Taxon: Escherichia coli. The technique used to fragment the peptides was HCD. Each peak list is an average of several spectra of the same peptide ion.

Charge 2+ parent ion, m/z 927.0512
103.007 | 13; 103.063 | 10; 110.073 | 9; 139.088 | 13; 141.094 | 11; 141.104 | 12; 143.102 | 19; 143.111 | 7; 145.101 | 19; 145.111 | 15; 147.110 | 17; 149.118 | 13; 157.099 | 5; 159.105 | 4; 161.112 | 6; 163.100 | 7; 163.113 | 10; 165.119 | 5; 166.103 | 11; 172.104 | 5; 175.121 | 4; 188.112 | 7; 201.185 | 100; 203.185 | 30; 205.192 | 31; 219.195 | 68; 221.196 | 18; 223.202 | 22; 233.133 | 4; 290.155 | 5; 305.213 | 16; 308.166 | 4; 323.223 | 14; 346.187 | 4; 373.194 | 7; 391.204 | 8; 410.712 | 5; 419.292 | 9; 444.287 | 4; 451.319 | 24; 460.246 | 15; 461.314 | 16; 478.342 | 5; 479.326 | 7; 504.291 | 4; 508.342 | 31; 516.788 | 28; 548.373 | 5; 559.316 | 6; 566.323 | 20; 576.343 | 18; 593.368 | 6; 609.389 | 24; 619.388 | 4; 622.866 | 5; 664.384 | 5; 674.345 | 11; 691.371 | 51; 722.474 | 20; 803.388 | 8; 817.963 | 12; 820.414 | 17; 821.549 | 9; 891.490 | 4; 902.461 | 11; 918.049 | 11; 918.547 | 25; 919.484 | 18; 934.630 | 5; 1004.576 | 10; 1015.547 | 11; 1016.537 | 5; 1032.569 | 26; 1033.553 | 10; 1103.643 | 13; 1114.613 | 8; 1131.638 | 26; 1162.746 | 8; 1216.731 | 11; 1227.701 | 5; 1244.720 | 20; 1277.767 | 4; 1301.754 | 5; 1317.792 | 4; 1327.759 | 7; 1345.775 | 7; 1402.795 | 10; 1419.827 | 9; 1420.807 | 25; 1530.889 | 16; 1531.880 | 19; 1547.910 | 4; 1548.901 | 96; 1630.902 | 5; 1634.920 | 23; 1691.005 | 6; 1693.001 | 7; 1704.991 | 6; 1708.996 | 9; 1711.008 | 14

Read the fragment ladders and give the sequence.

Precursor m/z 927.0512 at 2+ works out to 1852.088 Da neutral mass.

In the y series, reading runs from the C-terminus and begins at water plus a proton (19.018):
y1 451.319: +432.301 = K(+304.21)
y2 508.342: +57.023 = G
y3 609.389: +101.047 = T
y4 722.474: +113.085 = L/I
y5 821.549: +99.075 = V
y6 934.630: +113.081 = L/I
y8 1162.746: +228.116 = possibly D + L/I, or E + V (order not shown)
y9 1277.767: +115.021 = D
Gap between the last y ion and the whole peptide (MH+): 575.33 = possibly D + R, after taking off the terminal +304.21 (order not shown)

b series, N-terminal end first, starting from the mass of a proton (1.007):
b1 461.314: +460.307 = R with the terminal +304.21
b2 576.343: +115.029 = D
b3 691.371: +115.028 = D
b4 820.414: +129.043 = E
b5 919.484: +99.070 = V
b6 1032.569: +113.085 = L/I
b7 1131.638: +99.069 = V
b8 1244.720: +113.082 = L/I
b9 1345.775: +101.055 = T
b10 1402.795: +57.020 = G
Gap from the last b ion to MH+ - H2O: 432.29 = K(+304.21)

The matching sequence is (itraq8)-RDDEVIVLTGK(itraq8), which has a calculated mass of 1852.088 Da. Note that the steps do not separate L from I.

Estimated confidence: 0.99
Interpreted peaks:
cleaved tag: 305.213
y1: 451.319
b5^2+: 460.246
b1: 461.314
y2: 508.342
b6^2+: 516.788
b2-NH3: 559.316
b7^2+: 566.323
b2: 576.343
y3: 609.389
b8^2+: 622.866
b9-H2O^2+: 664.384
b3-NH3: 674.345
b3: 691.371
y4: 722.474
b4-NH3: 803.388
b4: 820.414
y5: 821.549
a5: 891.490
b5-NH3: 902.461
p-H2O^2+: 918.049
p-NH3^2+: 918.547
b5: 919.484
y6: 934.630
a6: 1004.576
b6-NH3: 1015.547
b6-NH3 iso1: 1016.537
b6: 1032.569
a7: 1103.643
b7-NH3: 1114.613
b7: 1131.638
y8: 1162.746
a8: 1216.731
b8-NH3: 1227.701
b8: 1244.720
y9: 1277.767
a9: 1317.792
b9-H2O: 1327.759
b9: 1345.775
b10: 1402.795